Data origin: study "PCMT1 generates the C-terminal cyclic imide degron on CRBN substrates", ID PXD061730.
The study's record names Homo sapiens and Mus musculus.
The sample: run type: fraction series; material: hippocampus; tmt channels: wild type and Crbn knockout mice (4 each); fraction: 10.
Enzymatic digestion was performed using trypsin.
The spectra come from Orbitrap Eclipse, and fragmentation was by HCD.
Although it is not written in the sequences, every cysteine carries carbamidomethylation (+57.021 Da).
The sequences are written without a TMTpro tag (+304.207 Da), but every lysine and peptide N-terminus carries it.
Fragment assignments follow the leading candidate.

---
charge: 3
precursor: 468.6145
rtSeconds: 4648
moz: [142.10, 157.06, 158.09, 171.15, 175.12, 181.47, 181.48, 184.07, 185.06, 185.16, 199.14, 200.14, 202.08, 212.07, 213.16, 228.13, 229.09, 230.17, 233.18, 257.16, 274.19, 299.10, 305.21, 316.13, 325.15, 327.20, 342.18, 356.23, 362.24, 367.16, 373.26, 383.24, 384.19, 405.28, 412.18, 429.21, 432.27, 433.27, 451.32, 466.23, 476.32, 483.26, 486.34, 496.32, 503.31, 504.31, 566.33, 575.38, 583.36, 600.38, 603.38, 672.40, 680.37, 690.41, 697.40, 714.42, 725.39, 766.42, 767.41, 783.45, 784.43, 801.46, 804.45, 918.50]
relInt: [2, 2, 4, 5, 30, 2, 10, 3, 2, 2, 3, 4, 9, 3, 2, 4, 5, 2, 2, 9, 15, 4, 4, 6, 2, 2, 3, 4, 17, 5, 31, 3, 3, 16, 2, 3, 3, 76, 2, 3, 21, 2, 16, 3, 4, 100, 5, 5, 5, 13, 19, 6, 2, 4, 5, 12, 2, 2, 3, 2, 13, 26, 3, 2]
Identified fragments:
ion	m/z
y1 +R	175.12
y2 +V	274.19
y3 +V	373.26
y4 +I	486.34
y5 +N	600.38
y6 +N	714.42
y7 +S	801.46
b1 +G	362.24
b2 +A	433.27
b3 +A	504.31
b4 +V	603.38
b5 +S	690.41
b6 +N	804.45
b7 +N	918.50
y1-NH3	158.09
y2-NH3	257.16
y3-NH3	356.23
y5-NH3	583.36
y6-NH3	697.40
y7-H2O	783.45
y7-NH3	784.43
b5-H2O	672.40
a2	405.28
a3	476.32
a4	575.38
internal VV-CO	171.15
internal SN-H2O	184.07
internal IV-CO	185.16
internal VV	199.14
internal NI-CO	200.14
internal SN	202.08
internal IV	213.16
internal NI	228.13
internal NN	229.09
internal SNN	316.13
internal NIV	327.20
internal NNI	342.18
internal SNNI	429.21
intact tag	305.21
Candidates: {"GAAVSNNIVVR": 0.99}
Modifications: only the fixed ones; Molecular formula: C54[13C]7H107N17[15N]2O18; Calculated mass: 1402.8217 Da; Intensity explained: 87%; Bond coverage: 10 of 10; Measured neutral mass: 1402.822 Da; Order not fixed by the main ion series: none